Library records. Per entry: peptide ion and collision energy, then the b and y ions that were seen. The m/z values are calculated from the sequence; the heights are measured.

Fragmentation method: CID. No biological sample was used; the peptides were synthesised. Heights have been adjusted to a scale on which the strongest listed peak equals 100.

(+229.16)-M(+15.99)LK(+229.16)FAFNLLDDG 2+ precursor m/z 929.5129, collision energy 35
377.2056	1	b1
490.2897	2	b2
532.2613	2	y5
606.8644	7	b6²⁺
663.8859	30	b7²⁺
684.8717	2	y10²⁺
720.4279	49	b8²⁺
741.4137	13	y11²⁺
776.9699	39	b9²⁺
793.3727	3	y7
834.4834	82	b10²⁺
847.5475	7	b3
864.4098	6	y8
891.9969	100	b11²⁺
994.6160	4	b4
1011.4782	2	y9
1065.6531	3	b5
1212.7216	3	b6
1326.7644	1	b7
1368.7361	2	y10
1481.8202	2	y11

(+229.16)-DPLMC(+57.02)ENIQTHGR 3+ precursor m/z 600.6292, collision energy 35
175.1190	7	y1
232.1404	15	y2
235.6271	2	y4²⁺
299.6564	3	y5²⁺
345.1971	22	b1
356.1985	10	y6²⁺
369.1993	24	y3
413.2199	19	y7²⁺
442.2499	10	b2
470.2470	59	y4
477.7412	3	y8²⁺
555.3340	83	b3
557.7565	24	y9²⁺
623.2768	5	y10²⁺
679.8188	2	y11²⁺
686.3745	100	b4
711.3896	31	y6
728.3452	27	y12²⁺
784.8736	19	b11²⁺
813.3843	24	b12²⁺
825.4326	25	y7
846.4051	24	b5
954.4752	17	y8
975.4477	19	b6
1089.4906	25	b7
1114.5059	7	y9
1202.5747	7	b8
1431.6809	2	b10

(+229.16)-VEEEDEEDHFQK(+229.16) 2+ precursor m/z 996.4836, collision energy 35
329.2386	5	b1
376.2757	10	y1
458.2812	12	b2
504.3343	15	y2
587.3238	8	b3
651.4027	18	y3
671.2858	3	b9²⁺
716.3664	12	b4
767.8466	2	y10²⁺
788.4617	97	y4
808.8493	2	b11²⁺
831.3934	53	b5
832.3679	13	y11²⁺
903.4886	16	y5
960.4359	14	b6
1032.5311	9	y6
1089.4785	15	b7
1161.5737	33	y7
1204.5055	100	b8
1276.6007	10	y8
1341.5643	14	b9
1405.6433	9	y9
1488.6328	10	b10
1534.6859	8	y10
1616.6914	12	b11
1663.7285	8	y11

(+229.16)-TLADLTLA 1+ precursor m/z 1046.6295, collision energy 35
331.2179	4	b1
444.3019	9	b2
515.3391	12	b3
532.2977	2	y5
630.3660	100	b4
716.4189	2	y7
743.4501	57	b5
844.4977	87	b6
957.5818	73	b7